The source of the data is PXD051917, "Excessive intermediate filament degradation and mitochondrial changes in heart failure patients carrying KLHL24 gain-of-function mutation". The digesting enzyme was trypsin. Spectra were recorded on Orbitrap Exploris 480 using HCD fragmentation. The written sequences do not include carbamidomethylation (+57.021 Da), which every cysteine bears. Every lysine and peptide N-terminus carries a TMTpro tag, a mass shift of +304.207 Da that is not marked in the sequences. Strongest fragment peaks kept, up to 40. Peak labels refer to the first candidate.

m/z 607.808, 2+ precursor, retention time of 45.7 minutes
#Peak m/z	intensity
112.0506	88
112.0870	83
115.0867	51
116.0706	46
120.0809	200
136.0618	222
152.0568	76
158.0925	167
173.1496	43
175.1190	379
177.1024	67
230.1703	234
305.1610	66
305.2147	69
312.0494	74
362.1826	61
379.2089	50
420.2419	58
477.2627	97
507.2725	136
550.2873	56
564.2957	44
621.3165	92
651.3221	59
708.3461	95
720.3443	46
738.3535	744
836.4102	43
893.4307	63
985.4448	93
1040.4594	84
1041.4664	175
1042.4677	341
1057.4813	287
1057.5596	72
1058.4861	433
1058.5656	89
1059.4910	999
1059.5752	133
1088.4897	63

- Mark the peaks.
  immonium R-17 = 112.0870, immonium F = 120.0809, y1-17 = 158.0925, y1 = 175.1190, y2-17 = 305.1610, whole tag = 305.2147, y3-17 = 362.1826, y3 = 379.2089, b2 = 477.2627, y4 = 507.2725, b3 = 564.2957, b4 = 621.3165, y6 = 651.3221, b5 = 708.3461, y7-18 = 720.3443, y7 = 738.3535, b6 = 836.4102, b7 = 893.4307

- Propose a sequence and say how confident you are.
  - GDSGSQGFR (firm, 99%)

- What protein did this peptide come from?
  Collagen alpha-6(IV) chain (COL4A6, Q14031), residues 561 to 569.

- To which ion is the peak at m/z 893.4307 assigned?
  The ion observed at m/z 893.4307 is b7. It represents the first 7 residues (GDSGSQG), charge 1+.

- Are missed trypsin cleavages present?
  There are none.

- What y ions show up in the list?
  y1, y3, y4, y6 and y7.